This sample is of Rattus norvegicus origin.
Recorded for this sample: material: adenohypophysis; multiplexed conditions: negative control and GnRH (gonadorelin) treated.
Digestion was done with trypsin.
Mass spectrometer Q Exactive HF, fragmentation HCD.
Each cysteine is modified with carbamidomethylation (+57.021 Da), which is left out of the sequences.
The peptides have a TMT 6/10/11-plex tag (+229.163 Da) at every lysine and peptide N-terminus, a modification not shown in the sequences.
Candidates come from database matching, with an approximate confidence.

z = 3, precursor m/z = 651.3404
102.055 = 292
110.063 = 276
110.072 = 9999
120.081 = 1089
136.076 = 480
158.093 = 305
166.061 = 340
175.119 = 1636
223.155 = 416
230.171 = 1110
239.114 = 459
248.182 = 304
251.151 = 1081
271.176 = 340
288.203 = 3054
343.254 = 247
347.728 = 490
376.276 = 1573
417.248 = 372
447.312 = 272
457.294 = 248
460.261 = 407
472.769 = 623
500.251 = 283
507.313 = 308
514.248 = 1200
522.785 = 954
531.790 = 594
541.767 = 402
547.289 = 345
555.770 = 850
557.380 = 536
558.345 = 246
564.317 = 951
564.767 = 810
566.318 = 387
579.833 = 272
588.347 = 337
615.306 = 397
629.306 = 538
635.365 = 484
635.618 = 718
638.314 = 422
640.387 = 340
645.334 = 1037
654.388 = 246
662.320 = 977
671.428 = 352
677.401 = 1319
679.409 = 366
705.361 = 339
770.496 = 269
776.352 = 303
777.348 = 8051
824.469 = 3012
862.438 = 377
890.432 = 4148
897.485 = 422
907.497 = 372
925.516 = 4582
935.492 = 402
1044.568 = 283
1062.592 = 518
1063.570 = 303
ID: TESDDLHTFLFEIR
Match confidence: 0.99
Formula: C85[13C]4H135N20[15N]O28
Calculated mass: 1950.9890 Da
Bonds covered: 12 of 13
From protein: Nucleoporin 214 (Nup214, D4ACK1)
Protein positions: 738-751
Residues the ladder does not order: T1-E2
Marked peaks: y1 = 175.119, y2 = 288.203, y3 = 417.248, y4 = 564.317, y5 = 677.401, y6 = 824.469, y7 = 925.516, y8 2+ = 531.790, b2 = 460.261, b3 = 547.289, b4 = 662.320, b5 = 777.348, b6 = 890.432, b7 2+ = 514.248, b8 2+ = 564.767, b9 2+ = 638.314, y1-NH3 = 158.093, y2-NH3 = 271.176, y7-H2O = 907.497, y8-H2O = 1044.568, y8-H2O 2+ = 522.785, b8-H2O 2+ = 555.770, b9-H2O 2+ = 629.306, a6 = 862.438, precursor-H2O 3+ = 645.334, int LH-CO = 223.155, int HT = 239.114, int LH = 251.151, immonium E = 102.055, immonium H = 110.072, immonium F = 120.081, cleaved tag = 230.171